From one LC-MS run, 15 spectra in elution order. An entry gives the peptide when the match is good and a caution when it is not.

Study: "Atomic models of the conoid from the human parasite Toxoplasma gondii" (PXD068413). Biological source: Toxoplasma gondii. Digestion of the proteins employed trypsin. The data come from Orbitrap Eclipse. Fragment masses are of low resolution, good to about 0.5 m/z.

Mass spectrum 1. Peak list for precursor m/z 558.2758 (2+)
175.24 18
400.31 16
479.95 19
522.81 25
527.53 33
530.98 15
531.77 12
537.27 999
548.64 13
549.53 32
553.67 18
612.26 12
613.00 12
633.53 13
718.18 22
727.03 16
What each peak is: 549.53 is parent-H2O++
Plausible peptides:
1. TGGSGDAAVPQR (0.60)

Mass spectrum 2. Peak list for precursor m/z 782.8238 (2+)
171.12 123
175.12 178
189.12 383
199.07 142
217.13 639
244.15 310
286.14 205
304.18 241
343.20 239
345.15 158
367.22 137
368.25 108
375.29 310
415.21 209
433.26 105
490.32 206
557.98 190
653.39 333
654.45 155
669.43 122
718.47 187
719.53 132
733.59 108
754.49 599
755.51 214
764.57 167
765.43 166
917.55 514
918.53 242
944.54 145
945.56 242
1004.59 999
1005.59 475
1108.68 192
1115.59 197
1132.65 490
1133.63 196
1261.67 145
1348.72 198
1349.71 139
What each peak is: 175.12 is y(1); 375.29 is y(3); 490.32 is y(4); 653.39 is y(5); 754.49 is y(6); 917.55 is y(7); 1004.59 is y(8); 1132.65 is y(9); 1348.72 is y(11); 217.13 is b(2); 433.26 is b(4); 1115.59 is y(9)-NH3; 557.98 is y(9)-H2O++; 199.07 is b(2)-H2O; 415.21 is b(4)-H2O; 189.12 is a(2); 286.14 is b(3)-H2O or y(2)-H2O; 304.18 is b(3) or y(2); 1261.67 is y(10) or b(11); 654.45 is y(5) isotope; 755.51 is y(6) isotope; 918.53 is y(7) isotope; 1005.59 is y(8) isotope; 1133.63 is y(9) isotope; 1349.71 is y(11) isotope
Plausible peptides:
1. SESEQSYTYDAER (0.99)
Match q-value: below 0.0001

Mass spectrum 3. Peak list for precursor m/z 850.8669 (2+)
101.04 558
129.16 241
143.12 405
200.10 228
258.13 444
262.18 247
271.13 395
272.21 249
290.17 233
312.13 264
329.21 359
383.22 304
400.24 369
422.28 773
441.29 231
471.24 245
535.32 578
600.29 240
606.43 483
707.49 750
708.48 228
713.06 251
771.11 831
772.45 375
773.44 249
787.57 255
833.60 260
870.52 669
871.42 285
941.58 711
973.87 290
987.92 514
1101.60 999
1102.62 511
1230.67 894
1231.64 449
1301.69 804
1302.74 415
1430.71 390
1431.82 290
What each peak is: 262.18 is y(2); 422.28 is y(3); 535.32 is y(4); 606.43 is y(5); 707.49 is y(6); 870.52 is y(7); 941.58 is y(8); 1101.60 is y(9); 1230.67 is y(10); 1301.69 is y(11); 1430.71 is y(12); 143.12 is b(2); 271.13 is b(3); 400.24 is b(4); 471.24 is b(5); 600.29 is b(6); 129.16 is y(1)-H2O; 383.22 is b(4)-NH3; 708.48 is y(6) isotope; 871.42 is y(7) isotope; 1102.62 is y(9) isotope; 1231.64 is y(10) isotope; 1302.74 is y(11) isotope; 1431.82 is y(12) isotope
Plausible peptides:
1. AAQEAEC[+57.0215]AYTALC[+57.0215]DK (0.99)
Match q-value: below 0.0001

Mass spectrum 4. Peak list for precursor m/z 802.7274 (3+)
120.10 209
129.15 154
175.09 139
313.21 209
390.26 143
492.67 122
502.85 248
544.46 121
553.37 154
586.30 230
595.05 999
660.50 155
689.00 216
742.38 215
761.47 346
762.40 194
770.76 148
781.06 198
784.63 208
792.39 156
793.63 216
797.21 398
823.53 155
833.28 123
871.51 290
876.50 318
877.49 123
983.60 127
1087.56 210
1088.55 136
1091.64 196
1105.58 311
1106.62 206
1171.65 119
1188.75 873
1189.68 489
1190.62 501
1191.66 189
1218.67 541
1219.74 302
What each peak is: 175.09 is y(1); 390.26 is y(4); 660.50 is y(7); 761.47 is y(8); 876.50 is y(9); 502.85 is y(10)++; 1091.64 is y(11); 1188.75 is y(12); 595.05 is y(12)++; 833.28 is y(16)++; 689.00 is y(20)+++; 742.38 is b(7); 871.51 is b(8); 1105.58 is b(10); 553.37 is b(10)++; 1218.67 is b(11); 823.53 is b(15)++; 1171.65 is y(12)-NH3; 1087.56 is b(10)-H2O; 120.10 is immonium F; 762.40 is y(8) isotope; 877.49 is y(9) isotope; 1106.62 is b(10) isotope; 1189.68 is y(12) isotope; 1219.74 is b(11) isotope
Plausible peptides:
1. GREGLNDEFSLPSKDTGNVASGR (0.99)
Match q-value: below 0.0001

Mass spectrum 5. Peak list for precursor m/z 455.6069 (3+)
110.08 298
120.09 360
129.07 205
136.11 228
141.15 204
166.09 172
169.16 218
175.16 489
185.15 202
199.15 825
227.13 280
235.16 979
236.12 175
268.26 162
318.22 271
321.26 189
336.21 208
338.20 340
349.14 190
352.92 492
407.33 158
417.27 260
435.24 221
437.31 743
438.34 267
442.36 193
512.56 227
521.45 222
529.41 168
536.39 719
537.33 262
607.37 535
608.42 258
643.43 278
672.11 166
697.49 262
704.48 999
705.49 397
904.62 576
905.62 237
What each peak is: 175.16 is y(1); 338.20 is y(2); 437.31 is y(3); 536.39 is y(4); 607.37 is y(5); 704.48 is y(6); 352.92 is y(6)++; 904.62 is y(8); 521.45 is y(9)++; 227.13 is b(2); 321.26 is y(2)-NH3; 512.56 is y(9)-H2O++; 643.43 is b(6)-H2O; 199.15 is a(2); 110.08 is immonium H; 136.11 is immonium Y; 438.34 is y(3) isotope; 537.33 is y(4) isotope; 608.42 is y(5) isotope; 705.49 is y(6) isotope; 905.62 is y(8) isotope
Plausible peptides:
1. LLPHTVPAVVYR (0.99)
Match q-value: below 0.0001

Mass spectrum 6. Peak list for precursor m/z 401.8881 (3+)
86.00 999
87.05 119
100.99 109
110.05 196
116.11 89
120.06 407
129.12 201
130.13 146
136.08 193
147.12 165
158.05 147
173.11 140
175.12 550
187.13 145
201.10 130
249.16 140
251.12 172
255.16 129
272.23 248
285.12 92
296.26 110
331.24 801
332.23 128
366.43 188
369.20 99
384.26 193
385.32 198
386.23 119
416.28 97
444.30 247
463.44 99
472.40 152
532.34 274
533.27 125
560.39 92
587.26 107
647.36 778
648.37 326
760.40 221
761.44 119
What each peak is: 175.12 is y(1); 331.24 is y(3); 444.30 is y(4); 385.32 is y(7)++; 463.44 is y(8)++; 532.34 is b(4); 647.36 is b(5); 760.40 is b(6); 251.12 is a(2); 86.00 is immonium L/I; 136.08 is immonium Y; 533.27 is b(4) isotope; 648.37 is b(5) isotope; 761.44 is b(6) isotope
Plausible peptides:
1. DYRPDLLGVR (0.99)
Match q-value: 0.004

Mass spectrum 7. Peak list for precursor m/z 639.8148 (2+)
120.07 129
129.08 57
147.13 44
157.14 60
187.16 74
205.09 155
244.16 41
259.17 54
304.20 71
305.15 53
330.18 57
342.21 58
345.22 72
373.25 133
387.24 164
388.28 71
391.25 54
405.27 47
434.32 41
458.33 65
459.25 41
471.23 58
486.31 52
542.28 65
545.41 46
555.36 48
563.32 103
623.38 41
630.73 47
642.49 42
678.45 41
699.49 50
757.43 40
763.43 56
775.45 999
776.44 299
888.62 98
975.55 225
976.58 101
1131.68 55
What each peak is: 147.13 is y(1); 434.32 is y(4); 563.32 is y(5); 678.45 is y(6); 775.45 is y(7); 888.62 is y(8); 975.55 is y(9); 1131.68 is y(11); 205.09 is b(2); 304.20 is b(3); 391.25 is b(4); 129.08 is y(1)-H2O; 545.41 is y(5)-H2O; 757.43 is y(7)-H2O; 187.16 is b(2)-H2O; 373.25 is b(4)-H2O; 486.31 is b(5)-H2O; 776.44 is y(7) isotope; 976.58 is y(9) isotope
Plausible peptides:
1. FGVSIPDEEASK (0.99)
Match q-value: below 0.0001

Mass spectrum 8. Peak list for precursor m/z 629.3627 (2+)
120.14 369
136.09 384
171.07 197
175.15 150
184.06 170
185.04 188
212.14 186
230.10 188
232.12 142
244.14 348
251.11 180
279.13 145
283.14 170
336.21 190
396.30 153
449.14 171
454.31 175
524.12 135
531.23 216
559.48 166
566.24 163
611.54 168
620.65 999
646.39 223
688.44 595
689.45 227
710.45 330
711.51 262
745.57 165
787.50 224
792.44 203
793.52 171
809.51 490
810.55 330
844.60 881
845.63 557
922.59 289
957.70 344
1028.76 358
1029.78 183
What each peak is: 175.15 is y(1); 559.48 is y(5); 688.44 is y(6); 787.50 is y(7); 844.60 is y(8); 957.70 is y(9); 1028.76 is y(10); 230.10 is b(2); 212.14 is b(2)-H2O; 283.14 is b(3)-H2O; 396.30 is b(4)-H2O; 454.31 is b(5)-NH3; 620.65 is parent-H2O++; 689.45 is y(6) isotope; 845.63 is y(8) isotope; 1029.78 is y(10) isotope
Plausible peptides:
1. QTALGVETLVAR (0.99)
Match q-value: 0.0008

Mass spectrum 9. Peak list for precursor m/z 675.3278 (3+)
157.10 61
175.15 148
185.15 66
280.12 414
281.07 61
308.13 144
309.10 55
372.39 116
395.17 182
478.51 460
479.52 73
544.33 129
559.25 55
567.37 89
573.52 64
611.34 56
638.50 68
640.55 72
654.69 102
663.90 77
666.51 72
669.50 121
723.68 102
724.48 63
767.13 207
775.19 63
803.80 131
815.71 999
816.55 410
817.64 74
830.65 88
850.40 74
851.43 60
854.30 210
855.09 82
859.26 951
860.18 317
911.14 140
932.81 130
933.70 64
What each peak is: 175.15 is y(1); 638.50 is y(11)++; 723.68 is y(13)++; 767.13 is y(14)++; 815.71 is y(15)++; 544.33 is y(15)+++; 859.26 is y(16)++; 932.81 is y(17)++; 308.13 is b(2); 395.17 is b(3); 157.10 is y(1)-H2O; 280.12 is a(2); 669.50 is parent-H2O+++
Plausible peptides:
1. C[+57.0215]FSPSGLERPQGTGFLDR (0.90)
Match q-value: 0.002

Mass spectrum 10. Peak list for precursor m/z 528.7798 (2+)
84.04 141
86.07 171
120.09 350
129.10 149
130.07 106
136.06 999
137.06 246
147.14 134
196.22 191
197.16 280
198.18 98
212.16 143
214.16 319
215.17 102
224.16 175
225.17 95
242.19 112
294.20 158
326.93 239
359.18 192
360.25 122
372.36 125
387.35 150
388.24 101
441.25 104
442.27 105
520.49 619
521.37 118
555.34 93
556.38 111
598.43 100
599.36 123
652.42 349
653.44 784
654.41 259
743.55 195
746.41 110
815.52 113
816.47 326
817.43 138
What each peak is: 147.14 is y(1); 294.20 is y(2); 441.25 is y(3); 555.34 is y(4); 652.42 is y(5); 326.93 is y(5)++; 815.52 is y(6); 242.19 is b(2); 129.10 is y(1)-H2O; 224.16 is b(2)-H2O; 387.35 is b(3)-H2O; 598.43 is b(5)-H2O; 599.36 is b(5)-NH3; 746.41 is b(6)-NH3; 214.16 is a(2); 86.07 is immonium L/I; 120.09 is immonium F; 136.06 is immonium Y
Plausible peptides:
1. QLYPNFFK (0.99)
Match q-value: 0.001

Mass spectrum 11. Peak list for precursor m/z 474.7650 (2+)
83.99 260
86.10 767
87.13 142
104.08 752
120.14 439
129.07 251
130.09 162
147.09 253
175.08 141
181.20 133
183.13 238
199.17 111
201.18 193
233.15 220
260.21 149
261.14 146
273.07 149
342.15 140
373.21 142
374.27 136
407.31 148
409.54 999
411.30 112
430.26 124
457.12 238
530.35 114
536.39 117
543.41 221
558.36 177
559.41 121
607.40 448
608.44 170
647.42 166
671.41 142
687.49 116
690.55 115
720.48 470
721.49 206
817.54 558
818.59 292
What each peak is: 147.09 is y(1); 260.21 is y(2); 407.31 is y(3); 536.39 is y(4); 607.40 is y(5); 720.48 is y(6); 817.54 is y(7); 409.54 is y(7)++; 342.15 is b(3); 129.07 is y(1)-H2O; 671.41 is b(6)-H2O; 201.18 is a(2); 86.10 is immonium L/I; 120.14 is immonium F; 608.44 is y(5) isotope; 721.49 is y(6) isotope; 818.59 is y(7) isotope
Plausible peptides:
1. MPLAEFLK (0.99)
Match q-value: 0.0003

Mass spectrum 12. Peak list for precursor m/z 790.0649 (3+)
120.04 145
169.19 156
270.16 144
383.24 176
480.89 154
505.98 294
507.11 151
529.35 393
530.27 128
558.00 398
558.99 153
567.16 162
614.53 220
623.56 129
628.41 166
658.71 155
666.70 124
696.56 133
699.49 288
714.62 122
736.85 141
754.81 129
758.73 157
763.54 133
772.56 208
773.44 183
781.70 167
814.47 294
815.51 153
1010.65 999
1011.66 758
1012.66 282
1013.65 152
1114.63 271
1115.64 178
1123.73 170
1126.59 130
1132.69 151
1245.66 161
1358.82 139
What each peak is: 529.35 is y(4); 628.41 is y(5); 699.49 is y(6); 814.47 is y(7); 1010.65 is y(9); 505.98 is y(9)++; 1123.73 is y(10); 480.89 is b(9)++; 1132.69 is b(11); 567.16 is b(11)++; 1245.66 is b(12); 623.56 is b(12)++; 1358.82 is b(13); 558.00 is b(11)-H2O++; 614.53 is b(12)-H2O++; 530.27 is y(4) isotope; 815.51 is y(7) isotope; 1011.66 is y(9) isotope
Plausible peptides:
1. YHADTGSLDATLLPVDAVPQER (0.90)
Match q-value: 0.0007

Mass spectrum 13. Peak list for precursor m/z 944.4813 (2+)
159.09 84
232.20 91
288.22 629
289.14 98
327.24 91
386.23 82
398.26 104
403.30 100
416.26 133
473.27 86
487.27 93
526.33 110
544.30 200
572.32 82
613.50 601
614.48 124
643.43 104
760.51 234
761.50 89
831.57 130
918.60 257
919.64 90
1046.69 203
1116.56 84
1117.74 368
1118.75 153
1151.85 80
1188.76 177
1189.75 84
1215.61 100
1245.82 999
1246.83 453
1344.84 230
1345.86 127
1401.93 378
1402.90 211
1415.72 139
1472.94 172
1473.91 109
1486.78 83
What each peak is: 288.22 is y(2); 403.30 is y(3); 613.50 is y(5); 760.51 is y(6); 831.57 is y(7); 918.60 is y(8); 1046.69 is y(9); 1117.74 is y(10); 1188.76 is y(11); 1245.82 is y(12); 1344.84 is y(13); 1401.93 is y(14); 1472.94 is y(15); 416.26 is b(5); 487.27 is b(6); 544.30 is b(7); 643.43 is b(8); 386.23 is y(3)-NH3; 327.24 is b(4)-H2O; 398.26 is b(5)-H2O; 526.33 is b(7)-H2O; 614.48 is y(5) isotope; 761.50 is y(6) isotope; 919.64 is y(8) isotope; 1118.75 is y(10) isotope; 1189.75 is y(11) isotope; 1246.83 is y(12) isotope; 1345.86 is y(13) isotope; 1402.90 is y(14) isotope; 1473.91 is y(15) isotope
Plausible peptides:
1. AADSAAGVGAAQSAFPIDLR (0.99)
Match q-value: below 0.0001

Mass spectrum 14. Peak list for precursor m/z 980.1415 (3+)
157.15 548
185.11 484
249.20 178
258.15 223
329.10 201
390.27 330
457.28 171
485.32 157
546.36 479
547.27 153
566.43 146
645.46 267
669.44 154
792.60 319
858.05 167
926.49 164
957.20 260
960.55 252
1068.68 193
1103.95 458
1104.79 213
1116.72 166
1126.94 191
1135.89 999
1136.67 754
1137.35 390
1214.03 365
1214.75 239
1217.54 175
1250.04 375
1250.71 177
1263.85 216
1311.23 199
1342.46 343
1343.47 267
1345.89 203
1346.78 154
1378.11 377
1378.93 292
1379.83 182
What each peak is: 390.27 is y(4); 546.36 is y(6); 645.46 is y(7); 792.60 is y(8); 1068.68 is y(10); 957.20 is y(18)++; 1135.89 is y(21)++; 1214.03 is y(23)++; 1342.46 is y(26)++; 1378.11 is y(27)++; 185.11 is b(2); 669.44 is b(8); 457.28 is b(10)++; 485.32 is a(6); 157.15 is a(2) or y(1)-H2O; 1126.94 is y(21)-H2O++ or y(21)-NH3++; 547.27 is y(6) isotope
Plausible peptides:
1. AIAGEAGVPFLHASGSEFEEM[+15.9949]FVGVGASR (0.90)
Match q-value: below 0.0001

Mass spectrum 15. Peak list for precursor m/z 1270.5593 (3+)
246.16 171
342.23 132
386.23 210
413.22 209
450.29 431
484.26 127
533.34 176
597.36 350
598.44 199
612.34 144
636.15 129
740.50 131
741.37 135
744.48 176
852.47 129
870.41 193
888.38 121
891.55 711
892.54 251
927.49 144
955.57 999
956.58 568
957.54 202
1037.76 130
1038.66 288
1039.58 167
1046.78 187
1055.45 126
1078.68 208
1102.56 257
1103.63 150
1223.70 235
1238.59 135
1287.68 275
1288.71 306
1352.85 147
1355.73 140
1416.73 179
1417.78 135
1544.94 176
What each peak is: 450.29 is y(4); 597.36 is y(5); 744.48 is y(6); 955.57 is y(8); 1102.56 is y(9); 1287.68 is y(11); 1416.73 is y(12); 1544.94 is y(13); 1078.68 is y(19)++; 741.37 is b(7); 888.38 is b(8); 1355.73 is b(13); 386.23 is b(4)-H2O; 870.41 is b(8)-H2O; 927.49 is b(9)-H2O; 1238.59 is b(12)-H2O; 246.16 is y(2) or b(5)++; 956.58 is y(8) isotope; 1103.63 is y(9) isotope; 1417.78 is y(12) isotope
Plausible peptides:
1. EGGC[+57.0215]SYSFGPTLVIGEPDEAAQQEGQM[+15.9949]PNFFGM[+15.9949]AR (0.90)
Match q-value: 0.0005